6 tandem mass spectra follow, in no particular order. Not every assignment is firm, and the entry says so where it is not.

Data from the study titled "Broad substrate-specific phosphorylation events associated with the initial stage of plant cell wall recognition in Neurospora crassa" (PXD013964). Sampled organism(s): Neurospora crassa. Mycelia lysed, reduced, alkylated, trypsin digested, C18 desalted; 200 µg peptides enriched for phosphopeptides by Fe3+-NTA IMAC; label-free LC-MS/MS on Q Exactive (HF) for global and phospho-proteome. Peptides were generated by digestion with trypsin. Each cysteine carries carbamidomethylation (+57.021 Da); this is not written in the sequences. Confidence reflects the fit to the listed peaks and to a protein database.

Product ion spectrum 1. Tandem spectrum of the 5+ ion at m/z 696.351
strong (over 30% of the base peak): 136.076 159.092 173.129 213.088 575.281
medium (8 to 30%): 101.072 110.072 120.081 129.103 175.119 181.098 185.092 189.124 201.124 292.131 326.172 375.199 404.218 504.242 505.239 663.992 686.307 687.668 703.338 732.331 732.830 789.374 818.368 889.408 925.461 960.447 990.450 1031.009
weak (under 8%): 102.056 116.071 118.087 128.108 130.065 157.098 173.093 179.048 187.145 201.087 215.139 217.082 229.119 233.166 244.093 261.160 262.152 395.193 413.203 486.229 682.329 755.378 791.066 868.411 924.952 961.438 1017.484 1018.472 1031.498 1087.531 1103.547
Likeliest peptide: TVPDLSAAIAHINTHGSHHTEAILTADQAEAER via the M+1 peak
ID confidence: probable
Other contenders: none close
Marked peaks: 173.129 -> a(2), 213.088 -> internal-PD, 575.281 -> y(5), 687.668 -> b(20)^3, 201.124 -> b(2), 110.072 -> immonium H, 504.242 -> y(4), 818.368 -> y(7), 703.338 -> y(6), 375.199 -> y(3), 175.119 -> y(1), 990.450 -> y(9), 101.072 -> immonium Q, 326.172 -> internal-PDL, 889.408 -> y(8), 185.092 -> internal-PD-28, 686.307 -> y(6)-17, 1031.009 -> b(20)^2, 925.461 -> b(27)^3, 1103.547 -> y(10), 486.229 -> y(4)-18, 244.093 -> internal-DQ, 173.093 -> internal-TA, 201.087 -> internal-EA, 1087.531 -> y(20)^2, 229.119 -> internal-DL, 413.203 -> b(4), 395.193 -> b(4)-18, 215.139 -> internal-LT, 187.145 -> internal-LT-28, 102.056 -> immonium E

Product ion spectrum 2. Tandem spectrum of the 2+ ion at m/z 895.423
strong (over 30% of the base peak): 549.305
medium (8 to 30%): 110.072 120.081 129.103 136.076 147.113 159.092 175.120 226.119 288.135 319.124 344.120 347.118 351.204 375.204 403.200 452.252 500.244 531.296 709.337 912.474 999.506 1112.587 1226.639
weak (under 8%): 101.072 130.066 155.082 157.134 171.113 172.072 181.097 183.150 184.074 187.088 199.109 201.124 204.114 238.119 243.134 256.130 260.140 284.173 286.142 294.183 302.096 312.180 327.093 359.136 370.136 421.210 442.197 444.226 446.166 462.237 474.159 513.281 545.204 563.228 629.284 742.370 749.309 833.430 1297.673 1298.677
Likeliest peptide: NGGDFANLSGLLEGMHR via the M+2 peak
ID confidence: likely
Other contenders: N(deam)GGDFANLSGLLEGMHR via the M+1 peak (unlikely)
Marked peaks (best match): 999.506 -> y(9), 120.081 -> immonium F, 175.120 -> y(1), 500.244 -> y(4), 110.072 -> immonium H, 912.474 -> y(8), 344.120 -> b(4), 1112.587 -> y(10), 1226.639 -> y(11), 629.284 -> y(5), 742.370 -> y(6), 172.072 -> b(2), 327.093 -> b(4)-17, 1298.677 -> y(12) isotope, 1297.673 -> y(12), 312.180 -> y(2), 545.204 -> b(6)-17, 474.159 -> b(5)-17

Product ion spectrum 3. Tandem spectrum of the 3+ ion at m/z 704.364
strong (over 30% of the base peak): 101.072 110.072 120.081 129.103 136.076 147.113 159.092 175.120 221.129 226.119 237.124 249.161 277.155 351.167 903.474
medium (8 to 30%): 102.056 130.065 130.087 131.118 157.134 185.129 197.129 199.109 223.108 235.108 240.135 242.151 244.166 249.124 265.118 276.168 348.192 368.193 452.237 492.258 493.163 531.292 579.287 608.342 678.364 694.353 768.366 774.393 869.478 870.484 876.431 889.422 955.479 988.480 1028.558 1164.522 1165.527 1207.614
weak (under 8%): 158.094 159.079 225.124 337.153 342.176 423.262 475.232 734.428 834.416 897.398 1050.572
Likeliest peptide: GRVPPGAVGTWEPQVSPGYR via the M+1 peak
ID confidence: probable
Other contenders: none close
Marked peaks: 136.076 -> immonium Y, 903.474 -> y(8), 159.092 -> immonium W, 175.120 -> y(1), 101.072 -> immonium Q, 226.119 -> internal-PGA, 678.364 -> y(6), 492.258 -> y(4), 579.287 -> y(5), 452.237 -> y(8)^2, 102.056 -> immonium E, 1207.614 -> b(12), 158.094 -> y(1)-17, 475.232 -> y(4)-17, 734.428 -> b(8)

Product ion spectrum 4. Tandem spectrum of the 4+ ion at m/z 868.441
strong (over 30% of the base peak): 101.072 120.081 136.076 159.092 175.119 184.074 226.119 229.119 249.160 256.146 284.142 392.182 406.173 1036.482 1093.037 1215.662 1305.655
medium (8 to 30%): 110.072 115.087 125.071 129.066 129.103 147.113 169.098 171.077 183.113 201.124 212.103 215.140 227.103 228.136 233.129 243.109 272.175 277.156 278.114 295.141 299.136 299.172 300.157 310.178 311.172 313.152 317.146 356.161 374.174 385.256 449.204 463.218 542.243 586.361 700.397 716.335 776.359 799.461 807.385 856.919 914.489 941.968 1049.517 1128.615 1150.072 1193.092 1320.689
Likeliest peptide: YIDLAPWPQSISSQGIVTFQNNHRPEWER via the M+2 peak
ID confidence: probable
Other contenders: none close
Marked peaks: 136.076 -> immonium Y, 101.072 -> immonium Q, 392.182 -> b(3), 249.160 -> a(2), 1305.655 -> y(22)^2, 175.119 -> y(1), 159.092 -> immonium W, 120.081 -> immonium F, 1093.037 -> y(18)^2, 300.157 -> internal-DLA, 1193.092 -> y(20)^2, 313.152 -> internal-PQS, 941.968 -> y(15)^2, 295.141 -> internal-PQS-18, 856.919 -> y(13)^2, 374.174 -> b(3)-18, 110.072 -> immonium H, 277.156 -> b(2), 807.385 -> y(12)^2, 1049.517 -> y(17)^2, 299.172 -> internal-QGI, 716.335 -> y(5)

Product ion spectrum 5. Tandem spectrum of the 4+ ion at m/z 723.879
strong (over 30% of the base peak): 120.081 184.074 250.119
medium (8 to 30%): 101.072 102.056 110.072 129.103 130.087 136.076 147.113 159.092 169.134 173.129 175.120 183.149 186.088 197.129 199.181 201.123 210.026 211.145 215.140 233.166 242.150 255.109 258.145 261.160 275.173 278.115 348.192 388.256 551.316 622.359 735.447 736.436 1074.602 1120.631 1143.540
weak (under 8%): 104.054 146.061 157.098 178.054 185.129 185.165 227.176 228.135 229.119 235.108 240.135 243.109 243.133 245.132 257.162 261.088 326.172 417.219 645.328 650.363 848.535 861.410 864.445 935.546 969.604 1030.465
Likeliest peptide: NYEEMLHIIQNSSLVGQSIIAYLQK via the M+1 peak
ID confidence: likely
Other contenders: NYEEMLHIIQN(deam)SSLVGQSIIAYLQK (unlikely)
Marked peaks (best match): 250.119 -> a(2), 136.076 -> immonium Y, 622.359 -> y(5), 735.447 -> y(6), 129.103 -> y(1)-18, 110.072 -> immonium H, 258.145 -> y(2)-17, 101.072 -> immonium Q, 551.316 -> y(4), 147.113 -> y(1), 130.087 -> y(1)-17, 348.192 -> internal-IAY, 1143.540 -> b(9), 278.115 -> b(2), 388.256 -> y(3), 275.173 -> y(2), 102.056 -> immonium E, 1120.631 -> y(10), 104.054 -> immonium M, 1030.465 -> b(8), 935.546 -> y(8), 848.535 -> y(7), 257.162 -> y(2)-18, 261.088 -> b(2)-17

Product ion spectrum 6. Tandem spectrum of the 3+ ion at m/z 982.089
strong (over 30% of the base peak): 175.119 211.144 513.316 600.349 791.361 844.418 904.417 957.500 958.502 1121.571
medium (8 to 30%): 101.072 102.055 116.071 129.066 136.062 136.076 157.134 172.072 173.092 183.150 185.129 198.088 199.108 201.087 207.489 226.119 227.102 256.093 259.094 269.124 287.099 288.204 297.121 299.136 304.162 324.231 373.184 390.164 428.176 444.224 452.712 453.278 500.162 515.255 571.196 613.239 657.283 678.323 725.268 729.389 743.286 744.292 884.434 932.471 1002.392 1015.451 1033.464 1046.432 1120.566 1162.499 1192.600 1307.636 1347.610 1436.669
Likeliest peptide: NGDEAGISSSQPLIEGGAEEPEYAAS(ph)ER via the M+1 peak
ID confidence: probable
Other contenders: none close
Marked peaks: 904.417 -> y(8)-98, 175.119 -> y(1), 678.323 -> y(6)-98, 515.255 -> y(5)-98, 444.224 -> y(4)-98, 1033.464 -> y(9)-98, 304.162 -> y(2), 452.712 -> y(8)-98^2, 1002.392 -> y(8), 657.283 -> b(7), 1162.499 -> y(10)-98, 102.055 -> immonium E, 373.184 -> y(3)-98, 172.072 -> b(2), 101.072 -> immonium Q, 136.076 -> immonium Y, 287.099 -> b(3), 324.231 -> internal-PLI, 1046.432 -> b(11), 390.164 -> internal-PEY, 613.239 -> y(5)